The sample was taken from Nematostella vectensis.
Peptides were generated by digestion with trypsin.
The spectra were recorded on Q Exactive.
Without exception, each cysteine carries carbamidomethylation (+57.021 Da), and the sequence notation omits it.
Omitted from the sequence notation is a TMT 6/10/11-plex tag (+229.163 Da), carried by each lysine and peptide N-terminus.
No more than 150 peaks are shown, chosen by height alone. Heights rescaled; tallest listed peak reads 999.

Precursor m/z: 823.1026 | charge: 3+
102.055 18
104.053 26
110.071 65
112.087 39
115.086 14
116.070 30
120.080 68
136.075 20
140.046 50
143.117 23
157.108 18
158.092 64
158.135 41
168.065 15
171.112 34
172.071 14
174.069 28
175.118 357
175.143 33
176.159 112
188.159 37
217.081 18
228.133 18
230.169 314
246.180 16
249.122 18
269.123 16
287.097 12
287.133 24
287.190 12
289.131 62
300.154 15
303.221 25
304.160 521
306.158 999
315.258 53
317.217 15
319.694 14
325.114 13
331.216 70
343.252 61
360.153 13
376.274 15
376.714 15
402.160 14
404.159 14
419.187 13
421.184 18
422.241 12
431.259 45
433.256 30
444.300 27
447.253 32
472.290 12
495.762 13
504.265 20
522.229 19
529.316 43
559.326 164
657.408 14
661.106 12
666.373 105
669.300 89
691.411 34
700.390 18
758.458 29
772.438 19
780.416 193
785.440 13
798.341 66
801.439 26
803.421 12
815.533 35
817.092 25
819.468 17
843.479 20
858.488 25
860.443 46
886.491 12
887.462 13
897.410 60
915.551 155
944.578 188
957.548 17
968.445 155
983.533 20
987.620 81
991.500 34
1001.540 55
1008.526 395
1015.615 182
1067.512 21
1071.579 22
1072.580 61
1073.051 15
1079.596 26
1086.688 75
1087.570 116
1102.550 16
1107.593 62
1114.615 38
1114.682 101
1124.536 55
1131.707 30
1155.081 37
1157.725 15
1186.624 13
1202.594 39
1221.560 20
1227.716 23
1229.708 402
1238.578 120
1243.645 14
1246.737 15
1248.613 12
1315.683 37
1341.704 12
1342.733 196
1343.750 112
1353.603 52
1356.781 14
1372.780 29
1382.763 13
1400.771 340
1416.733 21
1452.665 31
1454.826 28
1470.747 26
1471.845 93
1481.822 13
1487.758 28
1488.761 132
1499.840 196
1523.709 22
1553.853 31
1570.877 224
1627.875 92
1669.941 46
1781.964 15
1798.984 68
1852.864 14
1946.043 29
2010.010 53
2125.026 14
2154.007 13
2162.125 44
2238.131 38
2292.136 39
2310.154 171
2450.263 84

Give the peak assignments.
m/z 102.055: immonium E
m/z 104.053: immonium M
m/z 112.087: immonium R-17
m/z 120.080: immonium F
m/z 143.117: int. AV-28
m/z 157.108: y1-18
m/z 158.092: y1-17
m/z 171.112: int. AV
m/z 172.071: int. NG
m/z 175.118: y1
m/z 217.081: int. TD
m/z 228.133: int. GVA
m/z 230.169: intact tag
m/z 249.122: int. FT
m/z 287.097: int. DNG
m/z 289.131: y2-17
m/z 300.154: int. EAV
m/z 306.158: y2
m/z 315.258: a1
m/z 343.252: b1
m/z 404.159: y3-17
m/z 421.184: y3
m/z 522.229: y4
m/z 657.408: int. KEAV
m/z 669.300: y5
m/z 798.341: y6
m/z 815.533: b3
m/z 817.092: prec-18^3
m/z 897.410: y7
m/z 944.578: b4
m/z 968.445: y8
m/z 987.620: a5
m/z 1015.615: b5
m/z 1067.512: y9
m/z 1073.051: b16-17^2
m/z 1086.688: a6
m/z 1114.682: b6
m/z 1124.536: y10
m/z 1221.560: y11-17
m/z 1229.708: b7
m/z 1238.578: y11
m/z 1353.603: y12
m/z 1372.780: a9
m/z 1382.763: b9-18
m/z 1400.771: b9
m/z 1452.665: y13
m/z 1471.845: a10
m/z 1481.822: b10-18
m/z 1499.840: b10
m/z 1523.709: y14
m/z 1553.853: b11-17
m/z 1570.877: b11
m/z 1669.941: b12
m/z 1781.964: b13-17
m/z 1798.984: b13
m/z 1946.043: b14
m/z 2010.010: y16
m/z 2125.026: y17
m/z 2162.125: b16

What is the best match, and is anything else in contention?
IDKEAVDNGVAVEFTDMR
Chance of being right: 99%

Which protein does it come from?
Cadherin 1 (A0A4Y6A8A5), residues 3416 to 3433; the same sequence is also encoded elsewhere (other genes: 1).